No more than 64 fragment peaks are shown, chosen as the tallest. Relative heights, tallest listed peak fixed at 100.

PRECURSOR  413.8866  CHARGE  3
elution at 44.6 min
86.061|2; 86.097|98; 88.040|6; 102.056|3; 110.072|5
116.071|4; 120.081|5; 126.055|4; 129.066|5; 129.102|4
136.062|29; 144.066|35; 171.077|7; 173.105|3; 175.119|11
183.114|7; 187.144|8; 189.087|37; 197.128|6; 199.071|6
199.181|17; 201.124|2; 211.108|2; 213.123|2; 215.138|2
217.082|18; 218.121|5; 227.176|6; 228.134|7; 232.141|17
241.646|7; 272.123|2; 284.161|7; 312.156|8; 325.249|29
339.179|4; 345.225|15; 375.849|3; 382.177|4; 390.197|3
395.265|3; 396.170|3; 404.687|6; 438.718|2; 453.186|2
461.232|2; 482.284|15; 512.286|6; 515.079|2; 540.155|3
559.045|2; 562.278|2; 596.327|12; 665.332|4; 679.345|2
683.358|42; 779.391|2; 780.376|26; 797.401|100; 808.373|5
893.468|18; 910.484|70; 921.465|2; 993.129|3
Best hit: DTILNSNHIGR
Reliability: 0.99
Share of listed intensity explained: 73%; Backbone bonds with an ion: 9 of 10; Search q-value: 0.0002; Source protein: Large ribosomal subunit protein uL2m (MRPL2, Q5T653); Position in protein: 161-171; Precursor neutral mass: 1238.638 Da; Order taken from the database: D1-T2
Fragment annotation:
* 86.097 = immonium L/I
* 88.040 = a1
* 110.072 = immonium H
* 175.119 = y1
* 187.144 = internal TI-CO
* 189.087 = a2
* 197.128 = internal TI-H2O
* 199.071 = b2-H2O
* 199.181 = internal IL-CO
* 215.138 = internal TI
* 217.082 = b2
* 227.176 = internal IL
* 228.134 = internal LN
* 232.141 = y2
* 241.646 = y4++
* 312.156 = b3-H2O
* 345.225 = y3
* 390.197 = y7-H2O++
* 453.186 = internal NSNH
* 482.284 = y4
* 512.286 = y9++
* 596.327 = y5
* 683.358 = y6
* 779.391 = y7-H2O
* 780.376 = y7-NH3
* 797.401 = y7
* 893.468 = y8-NH3
* 910.484 = y8

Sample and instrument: The sample analysed here came from Homo sapiens. The sample: extract: MHC class I immunoprecipitated peptides. Digestion: none; peptides measured without protease treatment. Which instrument? orbitrap.